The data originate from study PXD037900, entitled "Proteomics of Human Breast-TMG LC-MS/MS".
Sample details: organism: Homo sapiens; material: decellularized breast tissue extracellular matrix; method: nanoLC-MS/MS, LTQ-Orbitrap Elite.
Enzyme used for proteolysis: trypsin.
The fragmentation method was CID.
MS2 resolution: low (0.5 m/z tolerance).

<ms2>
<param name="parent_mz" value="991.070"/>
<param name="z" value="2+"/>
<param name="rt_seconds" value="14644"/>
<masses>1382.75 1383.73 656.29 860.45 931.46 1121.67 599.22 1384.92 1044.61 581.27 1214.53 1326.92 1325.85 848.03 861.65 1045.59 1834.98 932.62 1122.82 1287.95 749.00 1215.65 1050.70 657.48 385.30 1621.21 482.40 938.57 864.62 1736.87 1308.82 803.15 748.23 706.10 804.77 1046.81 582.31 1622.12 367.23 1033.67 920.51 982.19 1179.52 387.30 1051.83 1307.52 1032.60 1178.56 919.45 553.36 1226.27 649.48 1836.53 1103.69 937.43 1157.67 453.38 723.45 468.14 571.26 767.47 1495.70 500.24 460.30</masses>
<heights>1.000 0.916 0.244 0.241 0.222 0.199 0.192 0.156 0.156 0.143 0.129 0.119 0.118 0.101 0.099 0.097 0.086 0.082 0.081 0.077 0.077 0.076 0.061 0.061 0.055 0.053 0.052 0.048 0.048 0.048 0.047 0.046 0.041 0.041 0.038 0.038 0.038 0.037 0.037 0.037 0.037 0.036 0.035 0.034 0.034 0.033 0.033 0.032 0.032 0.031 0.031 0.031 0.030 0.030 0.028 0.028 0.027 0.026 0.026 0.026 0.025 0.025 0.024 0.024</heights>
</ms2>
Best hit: GIVDTLPAGILAGFPVVDVK (99%)
Elemental formula: C93H153N21O26 | Monoisotopic mass: 1980.1296 Da | Matched intensity: 77% | Cleavages seen: 12 of 19 | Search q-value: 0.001 | Stretches of unproven order: G1-D4, P7-A8, P15-V16, V17-V19
Explained peaks:
m/z 460.30: y4
m/z 656.29: y6
m/z 860.45: y8
m/z 931.46: y9
m/z 1044.61: y10
m/z 1157.67: y11
m/z 1214.53: y12
m/z 1382.75: y14
m/z 1495.70: y15
m/z 385.30: b4
m/z 599.22: b6
m/z 767.47: b8
m/z 937.43: b10
m/z 1050.70: b11
m/z 1121.67: b12
m/z 1178.56: b13
m/z 1325.85: b14
m/z 1834.98: b19
m/z 367.23: b4-H2O
m/z 468.14: b5-H2O
m/z 581.27: b6-H2O
m/z 919.45: b10-H2O
m/z 1032.60: b11-H2O
m/z 1103.69: b12-H2O
m/z 571.26: a6
m/z 982.19: precursor-H2O^2
m/z 582.31: b6-H2O M+1
m/z 657.48: y6 M+1
m/z 932.62: y9 M+1
m/z 1045.59: y10 M+1
m/z 1051.83: b11 M+1
m/z 1122.82: b12 M+1
m/z 1215.65: y12 M+1
m/z 1326.92: b14 M+1
m/z 1383.73: y14 M+1